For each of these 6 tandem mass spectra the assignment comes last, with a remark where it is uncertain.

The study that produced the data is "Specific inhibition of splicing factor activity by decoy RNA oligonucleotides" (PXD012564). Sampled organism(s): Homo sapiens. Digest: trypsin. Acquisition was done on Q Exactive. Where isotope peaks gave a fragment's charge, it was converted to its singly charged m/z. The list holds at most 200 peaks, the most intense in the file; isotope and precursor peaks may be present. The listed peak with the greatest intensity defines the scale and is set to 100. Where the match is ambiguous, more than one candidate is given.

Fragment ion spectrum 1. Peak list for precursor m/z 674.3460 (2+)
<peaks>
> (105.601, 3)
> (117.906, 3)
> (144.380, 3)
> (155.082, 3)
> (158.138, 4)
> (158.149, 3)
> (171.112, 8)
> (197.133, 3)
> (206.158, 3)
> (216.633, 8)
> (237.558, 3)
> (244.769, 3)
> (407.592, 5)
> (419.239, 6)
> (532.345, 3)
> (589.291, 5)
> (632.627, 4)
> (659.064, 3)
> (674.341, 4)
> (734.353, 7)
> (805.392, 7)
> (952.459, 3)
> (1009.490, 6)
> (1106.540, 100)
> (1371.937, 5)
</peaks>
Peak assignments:
- y3 +PFR, 419.24
- y5 +WE, 734.35
- y6 +A, 805.39
- y7 +F, 952.46
- y8 +G, 1009.49
- y9 +P, 1106.54
- y10 2+ +A, 589.29
- b2 +LG, 171.11
- precursor 2+, 674.34
- internal-PG, 155.08
Best candidate: LGAPGFAWEPFR (confidence 99%)
Mods: none
Formula: C66H90N16O15
Calculated mass: 1346.6772 Da
Organism: Homo sapiens
Neutral mass: 1346.677 Da
Residues the ladder does not order: L1-G2, W8-E9, P10-R12

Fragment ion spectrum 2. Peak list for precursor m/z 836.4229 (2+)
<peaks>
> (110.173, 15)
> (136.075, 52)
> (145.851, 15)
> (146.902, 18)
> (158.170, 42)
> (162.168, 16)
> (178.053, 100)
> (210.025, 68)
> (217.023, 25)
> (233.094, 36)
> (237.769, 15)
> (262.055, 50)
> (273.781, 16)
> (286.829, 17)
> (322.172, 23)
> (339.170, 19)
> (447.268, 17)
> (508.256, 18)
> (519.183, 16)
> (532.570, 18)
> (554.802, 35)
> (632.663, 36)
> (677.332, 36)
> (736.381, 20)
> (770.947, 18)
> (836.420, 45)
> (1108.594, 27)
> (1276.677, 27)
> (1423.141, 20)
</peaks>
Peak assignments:
- y10, 1108.59
- y10 2+, 554.80
- y12 +PA, 1276.68
- b2 +TM, 233.09
- precursor 2+, 836.42
- imm(Y), 136.08
Best candidate: TMYPAPVTSSVYLSR (confidence 60%)
Neutral mass: 1670.831 Da

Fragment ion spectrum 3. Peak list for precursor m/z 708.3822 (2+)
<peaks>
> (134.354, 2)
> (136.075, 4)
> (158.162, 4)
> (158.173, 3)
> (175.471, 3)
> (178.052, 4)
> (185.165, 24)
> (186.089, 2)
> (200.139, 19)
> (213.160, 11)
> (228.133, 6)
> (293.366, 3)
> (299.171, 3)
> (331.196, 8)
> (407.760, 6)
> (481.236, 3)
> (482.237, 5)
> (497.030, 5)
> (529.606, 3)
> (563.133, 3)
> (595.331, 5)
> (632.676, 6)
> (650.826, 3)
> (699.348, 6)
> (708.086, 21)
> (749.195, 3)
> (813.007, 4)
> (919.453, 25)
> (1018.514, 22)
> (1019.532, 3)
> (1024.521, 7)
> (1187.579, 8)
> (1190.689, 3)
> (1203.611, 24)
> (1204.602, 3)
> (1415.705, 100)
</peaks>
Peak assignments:
- y3 +SPK, 331.20
- y8, 919.45
- y9 +V, 1018.51
- y11 +GQ, 1203.61
- b2 +VL, 213.16
- a2, 185.17
- internal-LGQ, 299.17
Best candidate: VLGQVSC(cam)ELVSPK (confidence 90%)
Mods: carbamidomethylation on C7
Formula: C61H106N16O20S
Calculated mass: 1414.7490 Da
Organism: Homo sapiens
Neutral mass: 1414.750 Da
Residues the ladder does not order: V1-L2, G3-Q4, S6-V10, S11-K13

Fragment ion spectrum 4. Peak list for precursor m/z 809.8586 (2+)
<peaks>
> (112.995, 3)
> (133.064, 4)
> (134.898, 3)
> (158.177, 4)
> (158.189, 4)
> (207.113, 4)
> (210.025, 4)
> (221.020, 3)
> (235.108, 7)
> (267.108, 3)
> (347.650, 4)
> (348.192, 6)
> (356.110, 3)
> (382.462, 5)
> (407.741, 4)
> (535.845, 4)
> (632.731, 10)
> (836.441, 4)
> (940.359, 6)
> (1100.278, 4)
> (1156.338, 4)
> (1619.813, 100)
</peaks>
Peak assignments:
- y7, 940.36
- b2 +AY, 235.11
- b3 +L, 348.19
- a2, 207.11
Best candidate: AYLMSIC(cam)C(cam)MVNEK (confidence 90%)
Mods: carbamidomethylation on C7 and carbamidomethylation on C8
Formula: C67H111N17O21S4
Calculated mass: 1617.7023 Da
Organism: Homo sapiens
Neutral mass: 1617.703 Da
Residues the ladder does not order: A1-Y2, M4-I6, C7-K13

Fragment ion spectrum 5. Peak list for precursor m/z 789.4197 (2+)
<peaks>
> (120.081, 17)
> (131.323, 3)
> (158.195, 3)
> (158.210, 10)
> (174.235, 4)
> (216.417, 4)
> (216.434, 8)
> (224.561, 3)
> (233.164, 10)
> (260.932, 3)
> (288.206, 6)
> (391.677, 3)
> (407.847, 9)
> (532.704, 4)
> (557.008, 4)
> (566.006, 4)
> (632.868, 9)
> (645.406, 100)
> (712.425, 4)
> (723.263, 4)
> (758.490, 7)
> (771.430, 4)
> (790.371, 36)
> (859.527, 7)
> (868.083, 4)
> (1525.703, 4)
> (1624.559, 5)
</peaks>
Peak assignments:
- y2 +IR, 288.21
- y5 +PFI, 645.41
- y6 +I, 758.49
- y7 +T, 859.53
- a2, 233.16
- imm(F), 120.08
Best candidate: LFNDDNTIPFIIR (confidence 90%)
Mods: none
Formula: C73H112N18O21
Calculated mass: 1576.8249 Da
Organism: Homo sapiens
Neutral mass: 1576.825 Da
Residues the ladder does not order: L1-N6, P9-I11, I12-R13

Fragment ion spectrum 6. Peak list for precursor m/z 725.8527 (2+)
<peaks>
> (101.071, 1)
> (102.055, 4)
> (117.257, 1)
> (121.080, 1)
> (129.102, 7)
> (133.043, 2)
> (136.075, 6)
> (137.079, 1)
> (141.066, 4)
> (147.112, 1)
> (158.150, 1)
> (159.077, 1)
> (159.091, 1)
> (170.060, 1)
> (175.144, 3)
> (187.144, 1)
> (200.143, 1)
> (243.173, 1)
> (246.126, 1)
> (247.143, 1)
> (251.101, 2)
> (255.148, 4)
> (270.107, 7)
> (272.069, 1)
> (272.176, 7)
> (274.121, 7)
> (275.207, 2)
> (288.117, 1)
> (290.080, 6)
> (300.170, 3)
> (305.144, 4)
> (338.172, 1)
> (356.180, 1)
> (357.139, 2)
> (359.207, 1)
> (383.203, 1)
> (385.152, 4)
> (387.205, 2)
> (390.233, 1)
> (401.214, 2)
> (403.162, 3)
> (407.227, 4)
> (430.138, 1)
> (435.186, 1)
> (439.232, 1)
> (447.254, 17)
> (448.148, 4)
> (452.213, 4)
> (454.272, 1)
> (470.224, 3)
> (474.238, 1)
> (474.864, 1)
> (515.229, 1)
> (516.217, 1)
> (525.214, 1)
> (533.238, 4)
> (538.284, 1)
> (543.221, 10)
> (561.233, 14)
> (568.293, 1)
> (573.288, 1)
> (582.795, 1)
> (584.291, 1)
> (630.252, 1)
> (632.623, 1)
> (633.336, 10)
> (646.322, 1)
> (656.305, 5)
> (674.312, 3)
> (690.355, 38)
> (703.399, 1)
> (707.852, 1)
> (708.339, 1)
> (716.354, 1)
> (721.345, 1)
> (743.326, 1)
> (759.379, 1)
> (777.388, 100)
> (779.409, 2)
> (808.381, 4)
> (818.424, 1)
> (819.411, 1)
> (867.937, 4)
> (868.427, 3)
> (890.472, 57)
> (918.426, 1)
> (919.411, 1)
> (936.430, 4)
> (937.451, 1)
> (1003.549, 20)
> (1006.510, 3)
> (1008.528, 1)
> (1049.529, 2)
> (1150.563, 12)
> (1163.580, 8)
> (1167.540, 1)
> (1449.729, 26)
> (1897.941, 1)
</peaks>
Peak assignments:
- y7, 777.39
- b3 +TRE, 387.21
- b6 +ASE, 674.31
- y6-NH3, 646.32
- y7-H2O, 759.38
- b6-H2O, 656.31
- a3, 359.21
- internal-EAS-H2O, 270.11
- internal-EAS, 288.12
- imm(E), 102.06
Best candidate: TREASENSGTRSR (confidence 60%)
Neutral mass: 1449.691 Da